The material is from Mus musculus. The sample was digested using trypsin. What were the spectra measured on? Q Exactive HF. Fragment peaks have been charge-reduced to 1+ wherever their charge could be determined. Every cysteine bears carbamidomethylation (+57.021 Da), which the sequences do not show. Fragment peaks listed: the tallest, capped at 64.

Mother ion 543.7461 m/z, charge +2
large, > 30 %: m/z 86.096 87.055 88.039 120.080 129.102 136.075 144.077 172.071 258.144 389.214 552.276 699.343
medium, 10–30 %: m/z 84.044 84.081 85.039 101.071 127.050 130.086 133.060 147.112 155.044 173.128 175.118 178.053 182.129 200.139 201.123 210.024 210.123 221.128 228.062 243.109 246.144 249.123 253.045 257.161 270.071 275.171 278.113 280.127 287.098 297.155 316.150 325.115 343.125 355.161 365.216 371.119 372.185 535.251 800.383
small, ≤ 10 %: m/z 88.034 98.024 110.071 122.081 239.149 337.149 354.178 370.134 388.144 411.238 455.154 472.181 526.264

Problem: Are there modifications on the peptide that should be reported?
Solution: Negative.

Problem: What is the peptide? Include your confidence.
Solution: NGDTFYNQK
Confidence: 0.99

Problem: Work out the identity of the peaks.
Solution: 147.112 [y1+], 275.171 [y2+], 389.214 [y3+], 552.276 [y4+], 699.343 [y5+], 172.071 [b2+], 287.098 [b3+], 388.144 [b4+], 129.102 [y1-H2O+], 130.086 [y1-NH3+], 257.161 [y2-H2O+], 258.144 [y2-NH3+], 372.185 [y3-NH3+], 535.251 [y4-NH3+], 155.044 [b2-NH3+], 270.071 [b3-NH3+], 370.134 [b4-H2O+], 371.119 [b4-NH3+], 87.055 [a1+], 144.077 [a2+], 221.128 [int(TF-CO)], 243.109 [int(NQ)], 249.123 [int(TF)], 278.113 [int(YN)], 84.044 [imm(Q-NH3)], 84.081 [imm(K-NH3)], 88.039 [imm(D)], 101.071 [imm(Q)], 120.080 [imm(F)], 136.075 [imm(Y)]

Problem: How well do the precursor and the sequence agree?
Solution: Compared with the calculated m/z (543.7462), the error amounts to -0.1 ppm.